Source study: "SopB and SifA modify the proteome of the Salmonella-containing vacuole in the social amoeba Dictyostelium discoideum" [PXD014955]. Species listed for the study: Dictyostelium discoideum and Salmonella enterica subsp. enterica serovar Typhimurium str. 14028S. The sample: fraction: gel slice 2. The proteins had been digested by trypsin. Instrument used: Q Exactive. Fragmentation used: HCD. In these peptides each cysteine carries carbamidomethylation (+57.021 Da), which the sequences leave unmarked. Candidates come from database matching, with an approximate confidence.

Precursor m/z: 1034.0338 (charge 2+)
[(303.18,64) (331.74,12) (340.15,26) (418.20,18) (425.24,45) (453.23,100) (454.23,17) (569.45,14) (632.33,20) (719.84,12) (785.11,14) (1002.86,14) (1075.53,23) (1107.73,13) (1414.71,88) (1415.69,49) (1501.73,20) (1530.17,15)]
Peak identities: y2 = 303.18 | b3 = 340.15 | y3 = 418.20 | a4 = 425.24 | b4 = 453.23 | y5 = 632.33 | y9 = 1075.53 | y12 = 1414.71 | y13 = 1501.73
Sequence: [Gln->pyro-Glu]-QEVILSPIENSIETIDQR
ID confidence: fairly high, 90%
Alternative assignments: none close
Modified residues: cyclisation to pyroglutamate on the N-terminus | Mass error: -0.1 ppm | Matched intensity: 72%